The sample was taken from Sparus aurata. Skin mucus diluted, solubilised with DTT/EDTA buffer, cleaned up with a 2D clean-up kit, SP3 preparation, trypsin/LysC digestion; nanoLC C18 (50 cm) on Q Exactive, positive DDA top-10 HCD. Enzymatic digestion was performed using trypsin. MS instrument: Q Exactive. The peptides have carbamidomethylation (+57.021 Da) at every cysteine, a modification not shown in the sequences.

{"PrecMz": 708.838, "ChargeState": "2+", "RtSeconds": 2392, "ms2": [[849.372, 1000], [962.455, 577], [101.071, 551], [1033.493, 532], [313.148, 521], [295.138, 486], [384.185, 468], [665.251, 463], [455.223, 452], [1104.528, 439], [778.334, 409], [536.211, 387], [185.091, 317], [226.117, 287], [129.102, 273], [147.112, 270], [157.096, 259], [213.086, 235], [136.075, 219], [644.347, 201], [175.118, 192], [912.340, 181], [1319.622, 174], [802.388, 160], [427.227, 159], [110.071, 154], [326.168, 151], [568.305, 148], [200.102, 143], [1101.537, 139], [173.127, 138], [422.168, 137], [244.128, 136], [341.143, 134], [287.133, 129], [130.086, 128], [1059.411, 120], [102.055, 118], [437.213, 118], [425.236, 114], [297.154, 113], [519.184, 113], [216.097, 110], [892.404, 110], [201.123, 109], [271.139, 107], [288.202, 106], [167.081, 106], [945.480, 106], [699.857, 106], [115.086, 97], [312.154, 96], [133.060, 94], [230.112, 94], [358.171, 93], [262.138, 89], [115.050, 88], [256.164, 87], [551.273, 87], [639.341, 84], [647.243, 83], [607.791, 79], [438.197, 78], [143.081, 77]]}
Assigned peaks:
y1 +K	147.112
y2 +D	262.138
y3 +C	422.168
y4 +N	536.211
y5 +E	665.251
y6 +I	778.334
y7 +A	849.372
y8 +I	962.455
y9 +A	1033.493
y10 +A	1104.528
y12 +SQ	1319.622
b2 +PS	185.091
b3 +Q	313.148
b4 +A	384.185
b5 +A	455.223
b6 +I	568.305
b7 +A	639.341
y1-H2O	129.102
y1-NH3	130.086
y2-H2O	244.128
y4-NH3	519.184
y5-H2O	647.243
y11-H2O++	607.791
b2-H2O	167.081
b3-H2O	295.138
b5-H2O	437.213
b5-NH3	438.197
b6-NH3	551.273
a2	157.096
a5	427.227
int AA-CO	115.086
int AA	143.081
int QA	200.102
int SQ	216.097
int AAI	256.164
int QAA	271.139
int SQA	287.133
int SQAA	358.171
immonium Q	101.071
immonium E	102.055
Best hit: PSQAAIAIENCDK
Est. probability: 90%
Modified residues: only the fixed ones | Formula: C58H97N17O22S | Monoisotopic mass: 1415.6715 Da | Intensity explained: 75% | Measured neutral mass: 1415.661 Da